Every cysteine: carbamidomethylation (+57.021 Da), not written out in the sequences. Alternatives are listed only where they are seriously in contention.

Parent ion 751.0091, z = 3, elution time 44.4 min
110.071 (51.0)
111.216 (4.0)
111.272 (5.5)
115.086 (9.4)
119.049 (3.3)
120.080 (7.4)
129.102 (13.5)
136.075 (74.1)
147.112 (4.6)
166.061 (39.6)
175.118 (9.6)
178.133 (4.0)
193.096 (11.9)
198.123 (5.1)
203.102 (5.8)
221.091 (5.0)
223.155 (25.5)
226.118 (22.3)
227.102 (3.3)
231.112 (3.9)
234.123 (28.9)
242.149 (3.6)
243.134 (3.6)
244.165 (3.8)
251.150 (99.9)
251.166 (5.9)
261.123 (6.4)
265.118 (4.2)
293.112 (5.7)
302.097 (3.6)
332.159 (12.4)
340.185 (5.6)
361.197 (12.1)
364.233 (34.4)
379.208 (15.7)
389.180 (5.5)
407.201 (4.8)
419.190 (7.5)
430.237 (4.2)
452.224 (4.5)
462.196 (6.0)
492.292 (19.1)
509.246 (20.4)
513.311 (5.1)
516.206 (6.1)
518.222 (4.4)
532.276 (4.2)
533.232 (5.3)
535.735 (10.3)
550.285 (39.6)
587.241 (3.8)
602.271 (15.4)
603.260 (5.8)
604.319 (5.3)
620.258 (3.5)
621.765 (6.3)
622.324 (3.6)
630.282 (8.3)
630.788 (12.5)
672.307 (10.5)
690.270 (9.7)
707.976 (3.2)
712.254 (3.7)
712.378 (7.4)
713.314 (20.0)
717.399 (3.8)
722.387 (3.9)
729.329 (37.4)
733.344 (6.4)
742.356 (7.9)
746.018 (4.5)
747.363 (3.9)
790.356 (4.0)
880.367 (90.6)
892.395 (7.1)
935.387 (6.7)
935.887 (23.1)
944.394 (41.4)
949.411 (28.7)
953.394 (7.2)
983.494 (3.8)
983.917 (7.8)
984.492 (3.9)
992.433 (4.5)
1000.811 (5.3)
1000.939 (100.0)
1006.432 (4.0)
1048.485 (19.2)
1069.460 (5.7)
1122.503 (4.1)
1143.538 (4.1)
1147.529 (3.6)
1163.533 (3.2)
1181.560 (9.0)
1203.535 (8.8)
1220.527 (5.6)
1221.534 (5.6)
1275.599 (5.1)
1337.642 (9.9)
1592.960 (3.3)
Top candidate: IHLQPQYEGDVGYGYGYGGR + a sodium ion in place of a proton (+21.982 Da) (site open) [fairly high, 90%]
Source protein: Oleosin S2-2 (S2, C3S7F1); Protein positions: 17-36; Precursor neutral mass: 2250.005 Da
What each peak is: {"175.118": "y1", "452.224": "y4", "509.246": "y5", "672.307": "y6", "729.329": "y7", "892.395": "y8", "949.411": "y9", "1048.485": "y10", "1220.527": "y12", "880.367": "y16++", "944.394": "y17++", "1000.939": "y18++", "1069.460": "y19++", "713.314": "y19+++", "251.150": "b2", "364.233": "b3", "492.292": "b4", "717.399": "b6", "1203.535": "b10", "602.271": "b10++", "790.356": "b14++", "935.387": "y17-H2O++", "935.887": "y17-NH3++", "992.433": "y18-NH3++", "223.155": "a2", "193.096": "int(GY-CO)", "198.123": "int(QP-CO)", "221.091": "int(GY)", "226.118": "int(QP)", "242.149": "int(LQ)", "379.208": "int(HLQ)", "389.180": "int(PQY)", "712.254": "int(PQYE(+21.98)GD)", "110.071": "imm(H)", "136.075": "imm(Y)", "1221.534": "y12 iso1"}

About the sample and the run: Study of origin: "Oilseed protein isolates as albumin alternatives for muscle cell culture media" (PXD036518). Sample details: organism: Brassica napus; material: rapeseed protein isolate; extract: alkaline extraction, acid precipitation, soluble at pH 7.2, ultrafiltration 3 kDa. The proteins underwent trypsin digestion. Instrument: Orbitrap Exploris 480, HCD.